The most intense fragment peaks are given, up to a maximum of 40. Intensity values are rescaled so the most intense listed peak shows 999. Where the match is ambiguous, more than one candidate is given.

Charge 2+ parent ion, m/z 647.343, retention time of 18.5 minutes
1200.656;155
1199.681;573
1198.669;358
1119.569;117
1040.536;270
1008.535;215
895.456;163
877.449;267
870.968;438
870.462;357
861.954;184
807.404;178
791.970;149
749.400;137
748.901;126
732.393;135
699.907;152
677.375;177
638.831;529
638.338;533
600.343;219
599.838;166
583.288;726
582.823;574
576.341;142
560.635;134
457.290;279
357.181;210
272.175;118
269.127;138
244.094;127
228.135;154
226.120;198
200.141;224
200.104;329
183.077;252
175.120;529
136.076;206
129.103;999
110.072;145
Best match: ERIYNMIAQR
Confidence: very high
PTMs: none
Formula: C55H92N18O16S
Calculated mass: 1292.6659 Da
Backbone bonds with an ion: 5 of 9
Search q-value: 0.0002
Taxon: Acididesulfobacillus acetoxydans
Precursor neutral mass: 1292.671 Da
Fragment matches:
| m/z | ion |
|---|---|
| 136.076 | imm. Y |
| 175.120 | y1 |
| 269.127 | b2-NH3 |
| 582.823 | y9^2 |
| 638.338 | p-H2O^2 |
| 638.831 | p-NH3^2 |
| 732.393 | y6 |
| 895.456 | y7 |
| 1008.535 | y8 |
| 1119.569 | b9 |

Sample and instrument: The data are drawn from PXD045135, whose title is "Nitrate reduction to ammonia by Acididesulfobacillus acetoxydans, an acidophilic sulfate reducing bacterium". Species: Acididesulfobacillus acetoxydans. Sample details: strain: DSM 29876; material: cells; medium: anoxic basal medium with glycerol and yeast extract; time: mid-exponential phase; treatment: nitrate as electron acceptor (20 mM nitrate). For digestion, trypsin was used. Fragment spectra were generated by HCD and measured on Orbitrap Exploris 480.